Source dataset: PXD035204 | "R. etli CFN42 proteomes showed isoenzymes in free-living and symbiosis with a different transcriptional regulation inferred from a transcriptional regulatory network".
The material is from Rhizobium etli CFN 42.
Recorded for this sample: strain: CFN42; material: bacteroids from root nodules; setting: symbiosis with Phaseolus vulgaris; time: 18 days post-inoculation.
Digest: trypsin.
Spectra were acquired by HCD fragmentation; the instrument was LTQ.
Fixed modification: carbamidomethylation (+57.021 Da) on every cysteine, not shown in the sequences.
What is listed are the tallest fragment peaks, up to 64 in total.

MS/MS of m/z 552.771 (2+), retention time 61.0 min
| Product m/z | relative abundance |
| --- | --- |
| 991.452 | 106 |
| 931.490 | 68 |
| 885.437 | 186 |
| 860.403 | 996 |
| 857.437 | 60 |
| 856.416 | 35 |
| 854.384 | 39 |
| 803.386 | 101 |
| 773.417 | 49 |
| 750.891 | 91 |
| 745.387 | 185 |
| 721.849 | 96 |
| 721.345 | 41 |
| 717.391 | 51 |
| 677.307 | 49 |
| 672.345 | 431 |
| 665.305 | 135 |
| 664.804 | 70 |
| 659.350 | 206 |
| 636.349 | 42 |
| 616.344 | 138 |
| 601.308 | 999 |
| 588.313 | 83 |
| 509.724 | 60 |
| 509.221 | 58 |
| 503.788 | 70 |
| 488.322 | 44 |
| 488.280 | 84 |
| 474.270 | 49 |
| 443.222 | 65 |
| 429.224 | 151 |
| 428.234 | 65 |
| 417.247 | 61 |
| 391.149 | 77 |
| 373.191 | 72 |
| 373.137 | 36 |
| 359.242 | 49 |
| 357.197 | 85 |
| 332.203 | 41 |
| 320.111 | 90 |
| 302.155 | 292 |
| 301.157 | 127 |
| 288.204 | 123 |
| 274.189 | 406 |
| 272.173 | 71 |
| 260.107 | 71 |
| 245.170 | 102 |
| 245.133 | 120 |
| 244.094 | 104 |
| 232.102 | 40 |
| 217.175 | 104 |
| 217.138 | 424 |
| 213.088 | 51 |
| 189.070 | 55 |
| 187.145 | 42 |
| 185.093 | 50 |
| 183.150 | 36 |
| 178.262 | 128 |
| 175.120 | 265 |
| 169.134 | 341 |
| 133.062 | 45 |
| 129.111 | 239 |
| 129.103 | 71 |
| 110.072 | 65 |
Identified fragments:
601.31	y(6)
860.40	y(9)
672.35	y(7)
217.14	a(2)
302.16	b(3)
175.12	y(1)
301.16	y(6)²⁺
245.13	b(2)
991.45	y(10)
803.39	y(8)
320.11	internal-MGM
391.15	internal-MGMA
260.11	internal-GMA
189.07	internal-MG
ID: LMGMAPTGNGR - very high
Modified residues: none; Elemental formula: C44H77N15O14S2; Explained intensity: 47%; Taxon: Rhizobium etli; Neutral mass: 1103.527 Da